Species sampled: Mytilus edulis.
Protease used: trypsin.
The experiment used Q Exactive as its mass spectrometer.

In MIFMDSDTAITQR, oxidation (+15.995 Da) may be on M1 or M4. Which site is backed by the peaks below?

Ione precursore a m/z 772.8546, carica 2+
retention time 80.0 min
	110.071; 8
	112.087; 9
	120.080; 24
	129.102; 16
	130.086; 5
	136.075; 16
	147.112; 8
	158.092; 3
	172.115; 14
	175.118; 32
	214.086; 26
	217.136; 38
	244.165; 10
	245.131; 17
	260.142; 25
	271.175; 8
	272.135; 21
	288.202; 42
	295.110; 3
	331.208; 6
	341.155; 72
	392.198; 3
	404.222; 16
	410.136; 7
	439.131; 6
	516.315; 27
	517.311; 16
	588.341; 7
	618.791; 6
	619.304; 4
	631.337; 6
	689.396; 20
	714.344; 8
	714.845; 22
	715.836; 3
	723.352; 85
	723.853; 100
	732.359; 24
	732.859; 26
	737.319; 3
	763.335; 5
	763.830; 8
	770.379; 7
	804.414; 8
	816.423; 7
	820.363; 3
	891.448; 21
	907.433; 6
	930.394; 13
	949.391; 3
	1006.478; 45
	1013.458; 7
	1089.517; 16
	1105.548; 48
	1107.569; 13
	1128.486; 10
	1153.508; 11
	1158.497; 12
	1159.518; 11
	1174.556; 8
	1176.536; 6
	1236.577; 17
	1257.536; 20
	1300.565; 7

The modification is on M4: MIFM(+15.99)DSDTAITQR. Modification at M4 explains b2 at 245.131, y10 at 1153.508 and y11 at 1300.565; modification at M1 does not.

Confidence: high
Matched peaks:
112.09 → R-17 immonium
120.08 → F immonium
158.09 → y1-17
175.12 → y1
217.14 → a2
245.13 → b2
392.20 → b3
404.22 → y3
410.14 → internal FM(+15.99)D
517.31 → y4
588.34 → y5
689.40 → y6
804.41 → y7
891.45 → y8
1006.48 → y9
1089.52 → y10-64
1153.51 → y10
1236.58 → y11-64
1300.57 → y11